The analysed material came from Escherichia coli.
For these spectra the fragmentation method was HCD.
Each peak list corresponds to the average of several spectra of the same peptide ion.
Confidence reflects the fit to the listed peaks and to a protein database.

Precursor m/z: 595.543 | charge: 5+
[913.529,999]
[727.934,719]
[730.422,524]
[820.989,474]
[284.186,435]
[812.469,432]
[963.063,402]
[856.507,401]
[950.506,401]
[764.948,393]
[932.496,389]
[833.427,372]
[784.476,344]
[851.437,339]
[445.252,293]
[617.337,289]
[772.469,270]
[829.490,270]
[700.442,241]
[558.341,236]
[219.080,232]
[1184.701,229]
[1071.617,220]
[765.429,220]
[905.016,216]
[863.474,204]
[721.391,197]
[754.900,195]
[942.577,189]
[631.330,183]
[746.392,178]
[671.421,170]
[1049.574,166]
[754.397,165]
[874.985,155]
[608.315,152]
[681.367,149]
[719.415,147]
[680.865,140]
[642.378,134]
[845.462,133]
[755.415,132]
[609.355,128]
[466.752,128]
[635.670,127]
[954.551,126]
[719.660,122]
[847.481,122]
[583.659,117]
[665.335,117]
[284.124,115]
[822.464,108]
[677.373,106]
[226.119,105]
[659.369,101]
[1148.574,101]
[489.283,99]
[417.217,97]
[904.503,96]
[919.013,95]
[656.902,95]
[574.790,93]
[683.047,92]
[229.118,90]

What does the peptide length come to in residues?
It contains 29 residues.

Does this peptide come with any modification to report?
No, there is none to report.

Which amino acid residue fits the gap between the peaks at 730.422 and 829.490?
Gap: 99.068 | Match: valine (V) | Residue mass: 99.068

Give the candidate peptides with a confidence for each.
VSGGLHGVGVSVVNALSQKLELVIQREGK - 99%

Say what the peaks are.
489.283 [y4], 617.337 [y5], 730.422 [y6], 829.490 [y7], 942.577 [y8], 1071.617 [y9], 1184.701 [y10], 656.902 [y11^2], 820.989 [y14^2], 856.507 [y15^2], 913.529 [y16^2], 609.355 [y16^3], 963.063 [y17^2], 642.378 [y17^3], 608.315 [b7], 863.474 [b10], 950.506 [b11], 1049.574 [b12], 812.469 [y7-NH3], 905.016 [y16-NH3^2], 954.551 [y17-NH3^2], 226.119 [b3-H2O], 746.392 [b9-H2O], 845.462 [b10-H2O], 932.496 [b11-H2O], 466.752 [b11-H2O^2]

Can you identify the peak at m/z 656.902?
mz=656.902; ion=y11^2; description=the last 11 residues (KLELVIQREGK), charge 2+

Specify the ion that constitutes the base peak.
m/z 913.529 represents y16^2, namely the last 16 residues (NALSQKLELVIQREGK), charge 2+.

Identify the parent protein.
DNA gyrase subunit B (gyrB, P0AES6), residues 111 to 139.